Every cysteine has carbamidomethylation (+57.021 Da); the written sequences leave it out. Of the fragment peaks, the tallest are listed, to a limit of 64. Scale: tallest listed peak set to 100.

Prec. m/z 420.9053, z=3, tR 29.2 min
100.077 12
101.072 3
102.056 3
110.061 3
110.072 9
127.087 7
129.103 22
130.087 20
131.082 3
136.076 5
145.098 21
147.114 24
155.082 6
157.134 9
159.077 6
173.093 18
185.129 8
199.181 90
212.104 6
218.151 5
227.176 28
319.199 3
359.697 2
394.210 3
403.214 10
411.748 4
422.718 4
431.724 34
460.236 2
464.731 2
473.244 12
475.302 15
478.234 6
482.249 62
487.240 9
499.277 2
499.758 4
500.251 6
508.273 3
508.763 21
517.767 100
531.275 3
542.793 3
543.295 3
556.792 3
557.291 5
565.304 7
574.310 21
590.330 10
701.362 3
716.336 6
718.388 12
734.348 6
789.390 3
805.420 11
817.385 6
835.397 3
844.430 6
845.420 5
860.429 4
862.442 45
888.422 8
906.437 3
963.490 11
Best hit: LLATGSQDRTAK
How sure: 99%
Modifications: none
Chemical formula: C52H93N17O19
Theoretical neutral mass: 1259.6834 Da
Explained intensity: 83%
Cleavages seen: 11 of 11
Protein match: Transducin beta-like protein 3 (TBL3, Q12788)
Position in protein: 493-504
Species: Homo sapiens
Neutral mass: 1259.694 Da
Ions assigned:
* 101.072 = immonium Q
* 129.103 = y1-H2O
* 130.087 = y1-NH3
* 131.082 = internal TG-CO
* 145.098 = internal AT-CO
* 147.114 = y1
* 155.082 = internal AT-H2O
* 157.134 = internal LA-CO
* 159.077 = internal TG
* 173.093 = internal AT
* 185.129 = internal LA
* 199.181 = a2
* 218.151 = y2
* 227.176 = b2
* 319.199 = y3
* 359.697 = y6(2+)
* 394.210 = y7-H2O(2+)
* 403.214 = y7(2+)
* 422.718 = y8-H2O(2+)
* 431.724 = y8(2+)
* 473.244 = y9-H2O(2+)
* 475.302 = y4
* 482.249 = y9(2+)
* 508.763 = y10-H2O(2+)
* 517.767 = y10(2+)
* 565.304 = y11-H2O(2+)
* 574.310 = y11(2+)
* 590.330 = y5
* 701.362 = y6-NH3
* 718.388 = y6
* 805.420 = y7
* 844.430 = y8-H2O
* 845.420 = y8-NH3
* 862.442 = y8
* 963.490 = y9

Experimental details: Species of origin: Homo sapiens. Protease used: trypsin. Note that fragmentation was by HCD.